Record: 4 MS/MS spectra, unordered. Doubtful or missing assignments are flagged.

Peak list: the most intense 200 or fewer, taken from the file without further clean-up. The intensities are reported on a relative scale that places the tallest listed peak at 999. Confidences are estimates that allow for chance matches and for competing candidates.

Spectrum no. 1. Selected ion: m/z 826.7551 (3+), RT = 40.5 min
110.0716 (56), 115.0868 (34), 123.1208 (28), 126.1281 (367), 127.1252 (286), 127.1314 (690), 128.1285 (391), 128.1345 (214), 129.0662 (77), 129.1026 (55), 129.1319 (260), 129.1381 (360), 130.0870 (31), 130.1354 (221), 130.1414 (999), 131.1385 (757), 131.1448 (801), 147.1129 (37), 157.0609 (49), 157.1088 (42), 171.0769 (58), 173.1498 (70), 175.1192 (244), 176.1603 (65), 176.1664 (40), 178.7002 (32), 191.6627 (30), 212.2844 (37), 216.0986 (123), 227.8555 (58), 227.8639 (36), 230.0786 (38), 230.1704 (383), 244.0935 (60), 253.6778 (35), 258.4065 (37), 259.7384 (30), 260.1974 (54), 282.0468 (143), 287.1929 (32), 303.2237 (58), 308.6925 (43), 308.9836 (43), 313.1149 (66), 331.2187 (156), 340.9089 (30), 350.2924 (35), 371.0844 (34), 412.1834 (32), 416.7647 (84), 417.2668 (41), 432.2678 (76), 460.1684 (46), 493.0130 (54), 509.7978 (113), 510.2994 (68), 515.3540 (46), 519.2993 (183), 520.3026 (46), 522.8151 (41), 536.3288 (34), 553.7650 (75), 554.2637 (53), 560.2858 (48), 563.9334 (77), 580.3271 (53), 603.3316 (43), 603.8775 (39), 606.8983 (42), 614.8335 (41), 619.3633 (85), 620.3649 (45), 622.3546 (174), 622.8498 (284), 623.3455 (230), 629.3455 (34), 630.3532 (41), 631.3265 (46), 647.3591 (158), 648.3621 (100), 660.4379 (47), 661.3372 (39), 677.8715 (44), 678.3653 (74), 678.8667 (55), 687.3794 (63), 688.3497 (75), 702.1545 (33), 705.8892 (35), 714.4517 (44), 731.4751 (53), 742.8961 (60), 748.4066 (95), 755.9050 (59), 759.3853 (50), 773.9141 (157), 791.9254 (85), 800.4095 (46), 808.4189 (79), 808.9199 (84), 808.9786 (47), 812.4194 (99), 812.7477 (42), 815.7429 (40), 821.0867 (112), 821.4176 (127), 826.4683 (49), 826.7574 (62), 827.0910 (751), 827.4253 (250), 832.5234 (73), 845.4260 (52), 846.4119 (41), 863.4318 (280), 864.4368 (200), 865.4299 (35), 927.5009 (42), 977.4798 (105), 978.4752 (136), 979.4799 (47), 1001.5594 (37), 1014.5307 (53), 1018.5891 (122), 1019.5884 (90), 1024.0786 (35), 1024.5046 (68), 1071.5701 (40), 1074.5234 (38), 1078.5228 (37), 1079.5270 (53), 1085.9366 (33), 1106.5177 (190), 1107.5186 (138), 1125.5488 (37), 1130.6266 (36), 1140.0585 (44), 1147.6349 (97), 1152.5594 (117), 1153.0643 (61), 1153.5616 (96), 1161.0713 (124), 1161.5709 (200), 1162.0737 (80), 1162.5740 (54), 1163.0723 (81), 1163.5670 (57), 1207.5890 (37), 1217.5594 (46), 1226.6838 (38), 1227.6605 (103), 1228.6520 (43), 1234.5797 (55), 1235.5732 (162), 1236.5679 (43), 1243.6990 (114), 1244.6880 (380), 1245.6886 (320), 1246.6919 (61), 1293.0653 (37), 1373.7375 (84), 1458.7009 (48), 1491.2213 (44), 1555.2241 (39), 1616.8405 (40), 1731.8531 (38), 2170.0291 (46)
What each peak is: 175.1192 is y1, 660.4379 is y3, 731.4751 is y4, 832.5234 is y5, 416.7647 is y5(2+), 1018.5891 is y7, 509.7978 is y7(2+), 1147.6349 is y8, 1244.6880 is y9, 622.8498 is y9(2+), 808.4189 is y12(2+), 1074.5234 is y17(2+), 331.2187 is b1, 432.2678 is b2, 519.2993 is b3, 647.3591 is b4, 748.4066 is b5, 863.4318 is b6, 977.4798 is b7, 1106.5177 is b8, 1234.5797 is b9, 157.1088 is y1-18, 515.3540 is y2-17, 714.4517 is y4-17, 1001.5594 is y7-17, 1226.6838 is y9-18, 1227.6605 is y9-17, 677.8715 is y10-18(2+), 678.3653 is y10-17(2+), 629.3455 is b4-18, 845.4260 is b6-18, 846.4119 is b6-17, 1217.5594 is b9-17, 303.2237 is a1, 619.3633 is a4, 1078.5228 is a8, 821.0867 is precursor-17(3+), 826.7574 is precursor(3+), 216.0986 is internal SQ, 230.0786 is internal DN, 244.0935 is internal NE, 412.1834 is internal QPQ[+0.9840]G, 460.1684 is internal TDNE, 230.1704 is whole tag, 126.1281 is tag reporter, 127.1252 is tag reporter, 127.1314 is tag reporter, 128.1285 is tag reporter, 128.1345 is tag reporter, 129.1319 is tag reporter, 129.1381 is tag reporter, 130.1354 is tag reporter, 130.1414 is tag reporter, 131.1385 is tag reporter, 131.1448 is tag reporter, 417.2668 is y5(2+) iso1, 510.2994 is y7(2+) iso1, 520.3026 is b3 iso1, 620.3649 is a4 iso1, 648.3621 is b4 iso1, 678.8667 is y10-17(2+) iso1, 808.9199 is y12(2+) iso1, 821.4176 is precursor-17(3+) iso1, 864.4368 is b6 iso1, 1019.5884 is y7 iso1, 1107.5186 is b8 iso1, 1245.6886 is y9 iso1, 1246.6919 is y9 iso2
Peptide call: [+229.1629]-TTSQTDNEQPQ[+0.9840]GETAQK[+229.1629]R
Estimated probability: 0.95
Modifications: a TMT 6/10/11-plex tag on the N-terminus, deamidation on Q11 and a TMT 6/10/11-plex tag on K17
Chemical formula: C95[13C]8H170N28[15N]2O40
Monoisotopic mass: 2477.2400 Da
Error: +1.4 ppm
Protein: LD30155p (lost, Q9VN21)
Observed mass: 2477.243 Da

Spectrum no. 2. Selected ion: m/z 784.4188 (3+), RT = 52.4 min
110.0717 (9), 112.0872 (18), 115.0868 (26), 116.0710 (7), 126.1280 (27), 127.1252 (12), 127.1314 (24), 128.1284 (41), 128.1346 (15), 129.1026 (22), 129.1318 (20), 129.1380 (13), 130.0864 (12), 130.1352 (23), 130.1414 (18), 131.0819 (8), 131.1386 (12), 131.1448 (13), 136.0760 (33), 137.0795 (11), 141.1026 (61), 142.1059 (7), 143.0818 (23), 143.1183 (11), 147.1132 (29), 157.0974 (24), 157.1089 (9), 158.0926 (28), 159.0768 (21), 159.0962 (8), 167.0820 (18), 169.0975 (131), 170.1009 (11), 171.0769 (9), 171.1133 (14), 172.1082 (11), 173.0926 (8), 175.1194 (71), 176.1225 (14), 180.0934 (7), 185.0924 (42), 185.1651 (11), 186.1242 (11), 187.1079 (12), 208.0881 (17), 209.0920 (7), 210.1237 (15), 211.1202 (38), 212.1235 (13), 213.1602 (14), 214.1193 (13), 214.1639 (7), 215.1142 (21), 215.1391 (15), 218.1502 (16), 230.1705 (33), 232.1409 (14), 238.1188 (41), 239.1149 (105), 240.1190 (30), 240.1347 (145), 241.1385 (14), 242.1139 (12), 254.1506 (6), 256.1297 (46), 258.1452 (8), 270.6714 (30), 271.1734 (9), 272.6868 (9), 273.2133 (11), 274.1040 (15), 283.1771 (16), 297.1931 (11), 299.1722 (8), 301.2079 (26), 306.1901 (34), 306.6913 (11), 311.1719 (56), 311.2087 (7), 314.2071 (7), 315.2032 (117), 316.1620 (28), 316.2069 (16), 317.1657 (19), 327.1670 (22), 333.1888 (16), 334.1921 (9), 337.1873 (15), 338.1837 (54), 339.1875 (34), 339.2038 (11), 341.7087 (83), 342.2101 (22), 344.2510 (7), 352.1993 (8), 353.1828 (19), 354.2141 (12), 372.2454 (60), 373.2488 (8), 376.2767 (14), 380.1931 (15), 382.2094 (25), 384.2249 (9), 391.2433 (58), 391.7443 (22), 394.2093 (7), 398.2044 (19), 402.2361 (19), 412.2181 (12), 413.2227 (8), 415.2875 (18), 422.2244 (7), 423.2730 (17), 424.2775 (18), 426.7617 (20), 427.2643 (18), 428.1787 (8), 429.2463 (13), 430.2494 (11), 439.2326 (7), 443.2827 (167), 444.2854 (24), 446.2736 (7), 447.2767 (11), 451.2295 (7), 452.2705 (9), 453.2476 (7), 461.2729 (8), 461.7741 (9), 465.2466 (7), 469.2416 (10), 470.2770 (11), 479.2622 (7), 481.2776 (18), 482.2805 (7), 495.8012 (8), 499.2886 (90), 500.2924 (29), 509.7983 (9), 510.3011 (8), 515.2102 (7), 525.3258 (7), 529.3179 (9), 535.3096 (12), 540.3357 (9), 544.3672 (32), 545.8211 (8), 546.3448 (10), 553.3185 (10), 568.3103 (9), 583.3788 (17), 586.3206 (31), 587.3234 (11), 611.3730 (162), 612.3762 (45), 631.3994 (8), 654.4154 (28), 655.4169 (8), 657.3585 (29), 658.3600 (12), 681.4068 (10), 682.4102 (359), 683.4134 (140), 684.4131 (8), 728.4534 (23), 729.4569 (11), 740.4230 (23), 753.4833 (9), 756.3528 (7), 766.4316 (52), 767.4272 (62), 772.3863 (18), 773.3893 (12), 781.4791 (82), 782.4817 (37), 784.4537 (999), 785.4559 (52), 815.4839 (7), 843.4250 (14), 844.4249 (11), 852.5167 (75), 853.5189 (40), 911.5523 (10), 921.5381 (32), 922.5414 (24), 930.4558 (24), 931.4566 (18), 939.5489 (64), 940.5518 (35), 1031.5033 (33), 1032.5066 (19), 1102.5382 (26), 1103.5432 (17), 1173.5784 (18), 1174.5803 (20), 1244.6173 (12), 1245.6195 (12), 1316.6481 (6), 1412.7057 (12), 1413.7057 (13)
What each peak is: -
Peptide call: unknown
Observed mass: 2350.235 Da

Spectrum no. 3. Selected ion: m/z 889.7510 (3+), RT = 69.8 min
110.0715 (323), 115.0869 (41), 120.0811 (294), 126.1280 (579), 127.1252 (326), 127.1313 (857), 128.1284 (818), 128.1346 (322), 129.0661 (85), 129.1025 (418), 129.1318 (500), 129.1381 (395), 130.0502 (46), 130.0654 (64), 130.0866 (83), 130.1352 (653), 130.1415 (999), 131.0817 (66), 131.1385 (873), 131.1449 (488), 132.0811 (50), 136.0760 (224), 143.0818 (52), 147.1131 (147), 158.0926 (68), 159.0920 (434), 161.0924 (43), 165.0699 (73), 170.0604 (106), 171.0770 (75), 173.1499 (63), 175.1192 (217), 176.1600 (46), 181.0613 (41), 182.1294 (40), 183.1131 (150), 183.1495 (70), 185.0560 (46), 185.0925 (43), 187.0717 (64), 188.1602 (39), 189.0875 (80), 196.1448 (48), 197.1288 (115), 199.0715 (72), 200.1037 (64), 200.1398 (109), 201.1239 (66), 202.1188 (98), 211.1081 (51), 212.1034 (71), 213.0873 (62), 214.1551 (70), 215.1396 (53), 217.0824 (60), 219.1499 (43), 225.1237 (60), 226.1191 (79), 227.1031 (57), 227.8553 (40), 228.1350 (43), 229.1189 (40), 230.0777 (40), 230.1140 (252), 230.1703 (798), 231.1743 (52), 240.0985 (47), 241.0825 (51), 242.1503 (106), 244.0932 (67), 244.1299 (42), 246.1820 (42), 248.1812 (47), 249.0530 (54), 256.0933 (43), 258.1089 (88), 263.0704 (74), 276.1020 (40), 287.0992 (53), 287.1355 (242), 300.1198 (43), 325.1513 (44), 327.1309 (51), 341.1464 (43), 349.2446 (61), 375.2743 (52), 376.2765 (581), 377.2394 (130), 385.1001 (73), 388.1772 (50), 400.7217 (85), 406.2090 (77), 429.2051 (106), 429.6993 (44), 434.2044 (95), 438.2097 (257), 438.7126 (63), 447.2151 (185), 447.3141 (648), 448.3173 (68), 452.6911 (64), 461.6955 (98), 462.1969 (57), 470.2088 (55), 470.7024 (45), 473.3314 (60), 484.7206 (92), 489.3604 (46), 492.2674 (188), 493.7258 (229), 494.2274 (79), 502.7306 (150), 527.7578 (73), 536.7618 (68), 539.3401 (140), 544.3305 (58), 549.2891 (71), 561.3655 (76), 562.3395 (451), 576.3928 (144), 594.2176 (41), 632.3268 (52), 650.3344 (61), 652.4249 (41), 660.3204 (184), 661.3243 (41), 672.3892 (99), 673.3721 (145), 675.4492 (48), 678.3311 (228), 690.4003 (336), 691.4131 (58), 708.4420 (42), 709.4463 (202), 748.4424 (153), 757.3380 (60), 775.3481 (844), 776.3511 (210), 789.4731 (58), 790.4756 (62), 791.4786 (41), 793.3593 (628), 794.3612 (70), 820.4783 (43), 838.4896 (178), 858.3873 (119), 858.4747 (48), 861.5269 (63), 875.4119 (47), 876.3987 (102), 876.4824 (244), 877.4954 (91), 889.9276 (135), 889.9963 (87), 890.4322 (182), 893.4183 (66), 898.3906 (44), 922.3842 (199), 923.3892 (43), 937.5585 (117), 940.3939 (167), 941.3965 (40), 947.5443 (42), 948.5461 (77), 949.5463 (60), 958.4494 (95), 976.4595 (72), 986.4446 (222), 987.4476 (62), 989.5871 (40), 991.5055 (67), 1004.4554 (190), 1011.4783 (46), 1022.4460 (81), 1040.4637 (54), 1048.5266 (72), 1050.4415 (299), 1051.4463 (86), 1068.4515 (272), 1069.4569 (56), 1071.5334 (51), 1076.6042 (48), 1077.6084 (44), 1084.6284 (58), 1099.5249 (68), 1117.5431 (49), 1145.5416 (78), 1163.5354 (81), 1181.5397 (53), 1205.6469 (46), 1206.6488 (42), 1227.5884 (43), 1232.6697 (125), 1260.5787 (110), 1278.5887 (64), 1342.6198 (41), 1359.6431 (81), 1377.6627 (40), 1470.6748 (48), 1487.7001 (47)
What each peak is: -
Peptide call: unassigned
Observed mass: 2666.231 Da

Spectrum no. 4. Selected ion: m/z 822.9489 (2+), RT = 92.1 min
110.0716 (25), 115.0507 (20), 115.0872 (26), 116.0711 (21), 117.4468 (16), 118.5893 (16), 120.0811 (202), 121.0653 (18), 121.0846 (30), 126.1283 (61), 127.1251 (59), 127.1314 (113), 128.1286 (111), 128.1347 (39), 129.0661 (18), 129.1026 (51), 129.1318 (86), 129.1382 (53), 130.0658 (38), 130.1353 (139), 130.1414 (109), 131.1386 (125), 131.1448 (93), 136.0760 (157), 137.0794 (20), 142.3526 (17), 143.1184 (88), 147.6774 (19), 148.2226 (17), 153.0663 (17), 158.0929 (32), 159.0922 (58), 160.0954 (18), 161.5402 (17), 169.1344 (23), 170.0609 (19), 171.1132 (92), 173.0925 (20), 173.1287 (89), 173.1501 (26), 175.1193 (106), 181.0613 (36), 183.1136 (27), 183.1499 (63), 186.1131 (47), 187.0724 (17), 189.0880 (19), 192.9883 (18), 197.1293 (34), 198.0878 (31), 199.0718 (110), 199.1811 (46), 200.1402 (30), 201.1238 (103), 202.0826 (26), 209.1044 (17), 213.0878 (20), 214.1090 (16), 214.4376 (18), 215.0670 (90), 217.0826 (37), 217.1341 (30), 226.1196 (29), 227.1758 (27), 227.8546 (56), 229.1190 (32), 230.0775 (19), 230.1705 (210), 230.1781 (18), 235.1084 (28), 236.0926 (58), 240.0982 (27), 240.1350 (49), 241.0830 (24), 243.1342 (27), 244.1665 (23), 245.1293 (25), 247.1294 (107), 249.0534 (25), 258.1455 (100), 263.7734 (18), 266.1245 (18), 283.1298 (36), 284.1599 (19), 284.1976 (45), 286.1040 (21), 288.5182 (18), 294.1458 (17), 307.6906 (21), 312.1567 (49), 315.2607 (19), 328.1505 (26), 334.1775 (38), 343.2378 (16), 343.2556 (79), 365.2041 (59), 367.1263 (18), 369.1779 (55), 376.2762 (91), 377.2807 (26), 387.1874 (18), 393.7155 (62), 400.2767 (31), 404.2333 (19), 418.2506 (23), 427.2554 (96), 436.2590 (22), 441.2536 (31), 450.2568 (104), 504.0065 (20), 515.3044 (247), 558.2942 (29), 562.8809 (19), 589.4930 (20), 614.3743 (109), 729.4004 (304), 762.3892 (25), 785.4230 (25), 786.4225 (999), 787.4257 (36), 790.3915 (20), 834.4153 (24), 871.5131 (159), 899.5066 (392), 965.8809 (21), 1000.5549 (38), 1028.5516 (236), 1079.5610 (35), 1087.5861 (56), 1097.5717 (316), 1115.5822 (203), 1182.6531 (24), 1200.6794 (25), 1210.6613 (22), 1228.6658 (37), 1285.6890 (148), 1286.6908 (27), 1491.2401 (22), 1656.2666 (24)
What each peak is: 247.1294 is y2, 343.2556 is b1, 400.2767 is b2, 515.3044 is b3, 614.3743 is b4, 729.4004 is b5, 786.4225 is b6, 899.5066 is b7, 1028.5516 is b8, 1115.5822 is b9, 1228.6658 is b10, 1285.6890 is b11, 229.1190 is y2-18, 1097.5717 is b9-18, 1210.6613 is b10-18, 315.2607 is a1, 871.5131 is a7, 1000.5549 is a8, 1087.5861 is a9, 1200.6794 is a10, 143.1184 is internal GI-28, 171.1132 is internal GI, 173.1287 is internal SL-28, 183.1136 is internal SL-18, 189.0880 is internal ES-28, 199.0718 is internal ES-18, 199.1811 is internal LL-28, 201.1238 is internal SL, 217.0826 is internal ES, 227.1758 is internal LL, 240.1350 is internal SLG-18, 243.1342 is internal IE, 258.1455 is internal SLG, 284.1976 is internal LGL, 387.1874 is internal GIES, 230.1705 is whole tag, 126.1283 is tag reporter, 127.1251 is tag reporter, 127.1314 is tag reporter, 128.1286 is tag reporter, 128.1347 is tag reporter, 129.1318 is tag reporter, 129.1382 is tag reporter, 130.1353 is tag reporter, 130.1414 is tag reporter, 131.1386 is tag reporter, 131.1448 is tag reporter, 787.4257 is b6 iso1, 1286.6908 is b11 iso1
Peptide call: [+229.1629]-IGDVDGIESLGLLD
Estimated probability: 0.99
Modifications: a TMT 6/10/11-plex tag on the N-terminus
Chemical formula: C69[13C]4H122N15[15N]O26
Monoisotopic mass: 1643.8821 Da
Error: +0.7 ppm
Observed mass: 1643.883 Da
Cleavage: one end was not made by the enzyme

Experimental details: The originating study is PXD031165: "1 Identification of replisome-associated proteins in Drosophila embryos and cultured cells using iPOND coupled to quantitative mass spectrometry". The sample comes from Drosophila melanogaster. enzyme=trypsin. Fragmentation used: HCD.